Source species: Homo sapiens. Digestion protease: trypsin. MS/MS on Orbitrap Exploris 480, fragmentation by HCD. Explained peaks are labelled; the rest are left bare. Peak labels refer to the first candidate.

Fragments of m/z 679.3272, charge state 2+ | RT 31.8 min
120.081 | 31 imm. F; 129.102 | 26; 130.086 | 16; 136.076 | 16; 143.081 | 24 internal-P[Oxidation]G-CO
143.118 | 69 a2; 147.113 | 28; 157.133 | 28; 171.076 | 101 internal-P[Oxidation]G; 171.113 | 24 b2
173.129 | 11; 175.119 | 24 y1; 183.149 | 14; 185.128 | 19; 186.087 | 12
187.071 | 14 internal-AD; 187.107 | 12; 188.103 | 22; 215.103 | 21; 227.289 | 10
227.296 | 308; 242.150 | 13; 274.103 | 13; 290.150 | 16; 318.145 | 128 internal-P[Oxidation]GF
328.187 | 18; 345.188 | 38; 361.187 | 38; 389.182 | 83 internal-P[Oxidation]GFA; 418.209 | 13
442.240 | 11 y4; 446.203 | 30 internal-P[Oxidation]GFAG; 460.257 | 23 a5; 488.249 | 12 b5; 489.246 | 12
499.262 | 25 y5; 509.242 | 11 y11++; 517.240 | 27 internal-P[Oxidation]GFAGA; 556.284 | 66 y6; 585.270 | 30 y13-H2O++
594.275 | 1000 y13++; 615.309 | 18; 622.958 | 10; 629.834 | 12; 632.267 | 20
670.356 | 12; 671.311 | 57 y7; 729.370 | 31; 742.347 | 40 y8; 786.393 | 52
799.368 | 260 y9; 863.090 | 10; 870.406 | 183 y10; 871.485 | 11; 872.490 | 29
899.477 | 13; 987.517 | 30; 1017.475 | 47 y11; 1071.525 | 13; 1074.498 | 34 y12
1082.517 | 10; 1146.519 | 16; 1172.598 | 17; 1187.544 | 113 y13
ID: GIP[Oxidation]GFAGADGGP[Oxidation]GPR [0.40] / GIP[Oxidation]GFAGADGGPGP[Oxidation]R [0.30]
The doubt is over which residue is modified.
Measured neutral mass: 1356.640 Da